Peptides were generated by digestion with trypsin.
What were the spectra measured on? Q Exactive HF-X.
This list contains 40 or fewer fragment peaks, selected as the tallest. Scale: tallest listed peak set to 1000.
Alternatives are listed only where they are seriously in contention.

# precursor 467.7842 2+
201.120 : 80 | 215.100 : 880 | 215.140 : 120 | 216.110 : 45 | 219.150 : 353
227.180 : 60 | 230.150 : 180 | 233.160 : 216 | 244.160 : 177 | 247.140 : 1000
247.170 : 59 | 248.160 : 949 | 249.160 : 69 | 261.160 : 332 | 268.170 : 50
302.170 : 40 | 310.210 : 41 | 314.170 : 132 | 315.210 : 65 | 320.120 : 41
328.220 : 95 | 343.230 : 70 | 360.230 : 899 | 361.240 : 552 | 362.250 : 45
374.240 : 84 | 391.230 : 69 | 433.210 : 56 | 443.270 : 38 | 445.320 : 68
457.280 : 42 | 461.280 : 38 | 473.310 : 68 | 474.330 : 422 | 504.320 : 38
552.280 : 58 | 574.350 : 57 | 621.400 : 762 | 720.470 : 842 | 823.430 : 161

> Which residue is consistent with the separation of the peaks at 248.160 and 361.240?
The match is leucine or isoleucine (L/I): gap 113.080, residue mass 113.084.

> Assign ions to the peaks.
ion	m/z
y2	248.160
y3	361.240
y4	474.330
y5	621.400
y6	720.470
b2	215.100
b3	314.170
y2-H2O	230.150
y3-H2O	343.230
IT internal	215.140
FL internal	261.160
LIT-H2O internal	310.210
LIT internal	328.220
VFL internal	360.230
FLI internal	374.240
VFLI internal	473.310

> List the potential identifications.
DVVFLITK
How sure: 0.99

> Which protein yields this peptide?
Clathrin heavy chain 1 (Cltc, P11442), residues 271 to 278.

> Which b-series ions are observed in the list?
b2 and b3.